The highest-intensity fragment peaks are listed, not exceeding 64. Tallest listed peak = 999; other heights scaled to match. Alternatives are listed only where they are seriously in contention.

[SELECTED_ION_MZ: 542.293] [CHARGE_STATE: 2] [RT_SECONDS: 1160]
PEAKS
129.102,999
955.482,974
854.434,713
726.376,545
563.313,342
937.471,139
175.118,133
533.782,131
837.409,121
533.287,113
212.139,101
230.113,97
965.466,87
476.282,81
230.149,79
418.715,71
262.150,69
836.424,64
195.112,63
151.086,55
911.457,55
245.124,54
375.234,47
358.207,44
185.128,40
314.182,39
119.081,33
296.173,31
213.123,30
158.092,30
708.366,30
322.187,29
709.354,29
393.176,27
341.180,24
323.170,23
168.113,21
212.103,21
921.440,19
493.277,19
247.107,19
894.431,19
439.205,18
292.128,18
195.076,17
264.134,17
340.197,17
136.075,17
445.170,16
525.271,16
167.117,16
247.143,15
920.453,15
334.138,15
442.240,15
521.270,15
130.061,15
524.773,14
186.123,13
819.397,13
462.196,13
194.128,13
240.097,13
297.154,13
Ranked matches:
  KTQYSTISR	99%
PTMs: none
Calculated monoisotopic mass: 1082.5720 Da
Bond coverage: 8 of 8
Protein match: Syntaxin (O46345)
Residues: 120-128
Residues whose order the peaks leave open: none
Fragment annotation: 175.118 = y1, 262.150 = y2, 375.234 = y3, 476.282 = y4, 563.313 = y5, 726.376 = y6, 854.434 = y7, 955.482 = y8, 230.149 = b2, 358.207 = b3, 521.270 = b4, 709.354 = b6, 158.092 = y1-NH3, 245.124 = y2-NH3, 708.366 = y6-H2O, 836.424 = y7-H2O, 837.409 = y7-NH3, 418.715 = y7-H2O++, 937.471 = y8-H2O, 212.139 = b2-H2O, 213.123 = b2-NH3, 340.197 = b3-H2O, 341.180 = b3-NH3, 493.277 = a4, 533.287 = prec-H2O++, 533.782 = prec-NH3++, 212.103 = TQ-H2O internal, 230.113 = TQ internal, 264.134 = QY-CO internal, 292.128 = QY internal, 393.176 = TQY internal, 136.075 = immonium Y

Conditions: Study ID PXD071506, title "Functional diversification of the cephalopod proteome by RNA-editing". Species in the dataset: Homo sapiens and Doryteuthis pealeii. Peptides were generated by digestion with trypsin. These are HCD spectra acquired on Orbitrap Exploris 480.